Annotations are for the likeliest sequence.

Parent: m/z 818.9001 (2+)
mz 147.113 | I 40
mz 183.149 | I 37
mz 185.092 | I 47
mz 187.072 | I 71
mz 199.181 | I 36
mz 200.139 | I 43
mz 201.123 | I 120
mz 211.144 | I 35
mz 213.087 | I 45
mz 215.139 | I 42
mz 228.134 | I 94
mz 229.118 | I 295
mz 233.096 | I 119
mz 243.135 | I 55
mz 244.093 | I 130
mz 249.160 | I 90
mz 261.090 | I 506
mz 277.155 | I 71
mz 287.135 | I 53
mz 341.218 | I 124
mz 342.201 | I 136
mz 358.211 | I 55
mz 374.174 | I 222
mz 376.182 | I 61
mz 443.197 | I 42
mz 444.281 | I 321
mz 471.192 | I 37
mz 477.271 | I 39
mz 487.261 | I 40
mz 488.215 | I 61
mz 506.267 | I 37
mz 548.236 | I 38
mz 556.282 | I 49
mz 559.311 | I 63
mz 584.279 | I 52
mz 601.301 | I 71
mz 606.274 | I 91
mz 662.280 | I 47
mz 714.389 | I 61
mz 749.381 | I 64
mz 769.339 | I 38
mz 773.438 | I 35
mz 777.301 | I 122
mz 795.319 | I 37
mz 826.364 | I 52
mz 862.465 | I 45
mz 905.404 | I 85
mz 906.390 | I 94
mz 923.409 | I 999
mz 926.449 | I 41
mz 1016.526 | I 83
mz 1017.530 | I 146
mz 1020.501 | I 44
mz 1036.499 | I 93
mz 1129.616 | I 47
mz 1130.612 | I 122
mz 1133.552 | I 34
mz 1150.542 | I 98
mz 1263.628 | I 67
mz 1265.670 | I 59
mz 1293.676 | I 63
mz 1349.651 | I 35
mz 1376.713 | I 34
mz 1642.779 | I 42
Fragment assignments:
147.113: y1
183.149: int(IP-CO)
200.139: int(LN-CO)
211.144: int(IP)
215.139: int(EI-CO)
228.134: int(LN)
233.096: a2
243.135: int(EI)
244.093: int(EN)
261.090: b2
341.218: int(ILN)
374.174: b3
376.182: y3
487.261: b4
548.236: int(PGYTE)
584.279: b5-NH3
601.301: b5
606.274: y5
662.280: int(PGYTEN)
714.389: b6
769.339: y6
826.364: y7
905.404: y8-H2O
906.390: y8-NH3
923.409: y8
1036.499: y9
1150.542: y10
1263.628: y11
1376.713: y12
Best match: MEILNIPGYTENDK
Probability: 99%
Chemical formula: C71H113N17O25S; Theoretical neutral mass: 1635.7814 Da; Precursor error: +2.6 ppm; Protein match: Lon protease 2 (lon2, Q6MGP8); Species: Bdellovibrio bacteriovorus; Stretches of unproven order: M1-E2, T10-E11, N12-D13
Probable co-eluting peptide: VELYIDQTIDPSIK, charge 2, m/z 817.44; its peaks: b2 229.118, b3 342.201, y4 444.281, y5 559.311, y9 1016.526, y10 1129.616

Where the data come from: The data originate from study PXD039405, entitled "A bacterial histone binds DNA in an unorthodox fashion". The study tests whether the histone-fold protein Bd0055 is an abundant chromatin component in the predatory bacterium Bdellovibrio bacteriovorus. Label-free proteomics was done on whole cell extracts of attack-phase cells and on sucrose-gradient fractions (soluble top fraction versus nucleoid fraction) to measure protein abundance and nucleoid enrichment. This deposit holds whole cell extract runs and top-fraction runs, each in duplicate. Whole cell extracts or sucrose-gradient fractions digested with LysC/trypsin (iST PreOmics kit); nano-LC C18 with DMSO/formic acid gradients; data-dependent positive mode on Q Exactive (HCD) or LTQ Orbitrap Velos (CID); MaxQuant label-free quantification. The sample: organism: Bdellovibrio bacteriovorus; material: cells; extract: whole cell extract; method: Q Exactive, HCD, 120 min gradient. The enzyme used for digestion was trypsin. MS/MS fragmentation: HCD.